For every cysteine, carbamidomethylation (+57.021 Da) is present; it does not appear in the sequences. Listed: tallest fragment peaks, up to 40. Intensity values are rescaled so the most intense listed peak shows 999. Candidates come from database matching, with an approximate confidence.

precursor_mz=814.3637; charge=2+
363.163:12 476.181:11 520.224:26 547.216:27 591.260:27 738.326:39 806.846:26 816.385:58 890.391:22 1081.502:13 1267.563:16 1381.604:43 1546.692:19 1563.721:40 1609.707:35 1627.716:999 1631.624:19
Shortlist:
  M[Oxidation]VNDAEK[hydroxyisobutyryl]FAEEDK - probable, 90%
Modifications: oxidation on M1 and hydroxyisobutyrylation on K7 | Monoisotopic mass: 1626.7083 Da | Explained intensity: 85% | Cleavages seen: 7 of 12 | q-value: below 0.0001 | Organism: Mus musculus | Neutral mass: 1626.713 Da | Order not shown by the fragments: M1-V2, E6-K7, E10-K13
Assignments:
- 1627.716: p
- 1381.604: y11
- 738.326: y6
- 547.216: b5
- 591.260: y5
- 520.224: y4
- 890.391: b7
- 1267.563: y10
- 1081.502: y8
- 476.181: b4

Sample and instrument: The biological source of the sample is Mus musculus. The sample: material: kidney. enzyme=trypsin. Acquisition instrument: timsTOF Pro. Fragment m/z values are singly charged equivalents where a charge could be assigned, and as recorded otherwise.